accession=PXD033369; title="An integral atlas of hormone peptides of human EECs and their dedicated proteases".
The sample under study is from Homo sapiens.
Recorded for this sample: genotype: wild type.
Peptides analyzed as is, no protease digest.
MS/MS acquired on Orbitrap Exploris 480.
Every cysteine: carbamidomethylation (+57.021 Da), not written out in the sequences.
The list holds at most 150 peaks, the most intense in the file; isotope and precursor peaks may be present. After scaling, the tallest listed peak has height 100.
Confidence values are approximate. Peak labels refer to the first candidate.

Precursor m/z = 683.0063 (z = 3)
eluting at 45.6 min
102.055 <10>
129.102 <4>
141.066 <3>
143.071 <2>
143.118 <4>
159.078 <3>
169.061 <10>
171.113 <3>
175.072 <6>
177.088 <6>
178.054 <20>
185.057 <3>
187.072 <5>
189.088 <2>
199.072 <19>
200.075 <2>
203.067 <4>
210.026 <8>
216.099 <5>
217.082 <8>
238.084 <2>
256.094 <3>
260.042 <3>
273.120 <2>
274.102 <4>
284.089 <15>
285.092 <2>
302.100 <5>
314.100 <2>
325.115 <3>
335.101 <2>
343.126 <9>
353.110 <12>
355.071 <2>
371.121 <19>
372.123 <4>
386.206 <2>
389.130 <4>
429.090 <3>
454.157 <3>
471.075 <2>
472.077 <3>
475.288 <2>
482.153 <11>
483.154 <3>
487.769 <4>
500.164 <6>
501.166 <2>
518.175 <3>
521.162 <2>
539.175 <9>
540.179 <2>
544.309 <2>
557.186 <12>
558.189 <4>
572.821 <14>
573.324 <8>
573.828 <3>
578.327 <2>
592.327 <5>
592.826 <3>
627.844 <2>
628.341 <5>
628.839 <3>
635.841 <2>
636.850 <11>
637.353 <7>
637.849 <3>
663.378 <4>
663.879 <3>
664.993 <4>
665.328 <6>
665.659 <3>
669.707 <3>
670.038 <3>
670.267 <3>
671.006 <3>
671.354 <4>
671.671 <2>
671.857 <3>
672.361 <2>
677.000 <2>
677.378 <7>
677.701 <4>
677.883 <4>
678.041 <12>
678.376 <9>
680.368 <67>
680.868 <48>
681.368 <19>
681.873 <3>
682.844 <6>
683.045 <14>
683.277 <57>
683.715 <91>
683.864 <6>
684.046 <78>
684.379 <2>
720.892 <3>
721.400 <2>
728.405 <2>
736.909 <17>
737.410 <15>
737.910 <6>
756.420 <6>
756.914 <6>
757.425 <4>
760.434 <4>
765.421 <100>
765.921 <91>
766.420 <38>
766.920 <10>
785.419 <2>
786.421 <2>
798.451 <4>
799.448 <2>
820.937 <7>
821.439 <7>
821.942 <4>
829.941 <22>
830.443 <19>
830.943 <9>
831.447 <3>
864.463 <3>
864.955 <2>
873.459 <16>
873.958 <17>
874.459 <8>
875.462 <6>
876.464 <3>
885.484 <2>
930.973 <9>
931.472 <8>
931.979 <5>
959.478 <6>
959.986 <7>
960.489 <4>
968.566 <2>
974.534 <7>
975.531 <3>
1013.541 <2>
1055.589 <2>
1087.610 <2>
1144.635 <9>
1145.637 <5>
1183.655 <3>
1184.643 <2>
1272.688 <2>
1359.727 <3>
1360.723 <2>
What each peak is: y2 +SA = 177.088 | y5 +KGL = 475.288 | y7 +RE = 760.434 | y9 +VD = 974.534 | y9^2 = 487.769 | y10 +L = 1087.610 | y10^2 = 544.309 | y11 +G = 1144.635 | y11^2 = 572.821 | y12 +Q = 1272.688 | y12^2 = 636.850 | y13 +S = 1359.727 | y13^2 = 680.368 | y14^2 +L = 736.909 | y15^2 +G = 765.421 | y16^2 +E = 829.941 | y17^2 +S = 873.459 | y18^2 +D = 930.973 | y19^2 +G = 959.478 | b2 +EG = 187.072 | b3 +D = 302.100 | b4 +S = 389.130 | b5 +E = 518.175 | y12-H2O^2 = 627.844 | y12-NH3^2 = 628.341 | y15-H2O^2 = 756.420 | y16-H2O^2 = 820.937 | b2-H2O = 169.061 | b3-H2O = 284.089 | b4-H2O = 371.121 | b5-H2O = 500.164 | b6-H2O = 557.186 | b7-H2O = 670.267 | a1 = 102.055 | a2 = 159.078 | a3 = 274.102 | precursor-H2O^3 = 677.000 | GL-CO internal = 143.118 | GL internal = 171.113 | DS-CO internal = 175.072 | DS-H2O internal = 185.057 | SE-CO internal = 189.088 | SE-H2O internal = 199.072 | DS internal = 203.067 | SQ internal = 216.099 | SE internal = 217.082 | SQG internal = 273.120 | GLSQ internal = 386.206 | SE-H2O internal iso1 = 200.075 | b3-H2O iso1 = 285.092 | b4-H2O iso1 = 372.123 | b5-H2O iso1 = 501.166 | b6-H2O iso1 = 558.189 | y11^2 iso1 = 573.324 | y11^2 iso2 = 573.828 | y12-NH3^2 iso1 = 628.839 | y12^2 iso1 = 637.353 | y12^2 iso2 = 637.849 | y13^2 iso1 = 680.868 | y13^2 iso2 = 681.368 | y13^2 iso3 = 681.873 | y14^2 iso1 = 737.410 | y14^2 iso2 = 737.910 | y15-H2O^2 iso1 = 756.914 | y15^2 iso1 = 765.921 | y15^2 iso2 = 766.420 | y15^2 iso3 = 766.920 | y16-H2O^2 iso1 = 821.439 | y16-H2O^2 iso2 = 821.942 | y16^2 iso1 = 830.443 | y16^2 iso2 = 830.943 | y16^2 iso3 = 831.447 | y17^2 iso1 = 873.958 | y17^2 iso2 = 874.459 | y18^2 iso1 = 931.472 | y18^2 iso2 = 931.979 | y19^2 iso1 = 959.986 | y19^2 iso2 = 960.489 | y9 iso1 = 975.531 | y11 iso1 = 1145.637 | y13 iso1 = 1360.723
Leading candidate: EGDSEGLSQGLVDREKGLSA
How sure: very high, 99%
Chemical formula: C83H139N25O35 | Calculated mass: 2045.9865 Da | Precursor error: +5.1 ppm | Intensity explained: 63% | Backbone bonds with an ion: 14 of 19 | Source protein: Chromogranin-A (CHGA, P10645) | Organism: Homo sapiens | Precursor neutral mass: 2045.997 Da | Residues whose order the peaks leave open: V12-D13, R14-E15, K16-L18, S19-A20